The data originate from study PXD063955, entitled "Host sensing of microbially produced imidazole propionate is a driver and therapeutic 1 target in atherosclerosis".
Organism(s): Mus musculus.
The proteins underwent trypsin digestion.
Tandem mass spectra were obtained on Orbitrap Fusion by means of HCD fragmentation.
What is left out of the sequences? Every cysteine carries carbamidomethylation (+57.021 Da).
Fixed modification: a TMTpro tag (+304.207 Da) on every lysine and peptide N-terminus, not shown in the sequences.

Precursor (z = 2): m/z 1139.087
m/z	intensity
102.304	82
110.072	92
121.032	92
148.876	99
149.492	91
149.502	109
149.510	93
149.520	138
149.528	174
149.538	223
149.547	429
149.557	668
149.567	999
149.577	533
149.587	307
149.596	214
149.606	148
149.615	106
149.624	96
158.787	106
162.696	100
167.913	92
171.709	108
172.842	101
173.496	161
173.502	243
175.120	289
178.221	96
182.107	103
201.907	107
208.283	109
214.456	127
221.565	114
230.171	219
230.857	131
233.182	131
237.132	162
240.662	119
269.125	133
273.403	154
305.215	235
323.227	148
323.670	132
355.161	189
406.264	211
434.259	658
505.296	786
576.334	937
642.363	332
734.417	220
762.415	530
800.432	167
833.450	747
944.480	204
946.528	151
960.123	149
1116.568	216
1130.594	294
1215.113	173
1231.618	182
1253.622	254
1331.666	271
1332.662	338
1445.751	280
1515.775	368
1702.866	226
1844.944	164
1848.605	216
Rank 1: EAAWAITNATSGGTPEQIR
ID confidence: 90%
Mods: only the fixed ones; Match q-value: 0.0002; From protein: Importin subunit alpha-7 (Kpna6, O35345); Position in protein: 397-415; Taxon: Mus musculus; Precursor neutral mass: 2276.159 Da
Ions assigned: b3 576.334; b2 505.296; b5 833.450; b1 434.259; b4 762.415; y15 1515.775; y13 13C 1332.662; y5 642.363; prec-NH3++ 1130.594; y1 175.120; y13 1331.666; cleaved tag 305.215; a4 734.417; y11 1116.568; a1 406.264; y9 944.480; PEQ internal 355.161; y7 800.432; b6 946.528